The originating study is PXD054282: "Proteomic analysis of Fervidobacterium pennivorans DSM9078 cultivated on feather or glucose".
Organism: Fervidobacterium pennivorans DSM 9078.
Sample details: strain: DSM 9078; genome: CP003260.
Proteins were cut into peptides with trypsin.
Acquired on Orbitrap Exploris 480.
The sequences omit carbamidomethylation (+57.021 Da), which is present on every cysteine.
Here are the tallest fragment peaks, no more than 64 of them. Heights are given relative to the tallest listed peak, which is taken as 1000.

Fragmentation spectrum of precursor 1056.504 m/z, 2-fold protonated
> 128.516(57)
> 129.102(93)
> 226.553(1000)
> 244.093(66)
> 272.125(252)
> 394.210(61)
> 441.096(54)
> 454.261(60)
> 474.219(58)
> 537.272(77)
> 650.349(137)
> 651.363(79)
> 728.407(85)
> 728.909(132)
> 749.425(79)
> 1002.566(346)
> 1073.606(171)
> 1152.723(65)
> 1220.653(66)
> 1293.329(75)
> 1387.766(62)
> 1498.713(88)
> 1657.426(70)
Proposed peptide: GVDVDQDYM[+15.9949]APGVVLTSAMK
ID confidence: high
Molecular formula: C90H146N22O32S2; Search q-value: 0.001; Taxon: Fervidobacterium pennivorans
Peaks accounted for: y10 = 1002.566; b3 = 272.125; y11 = 1073.606; a2 = 129.102; y7 = 749.425; y5 = 537.272; internal-DQ = 244.093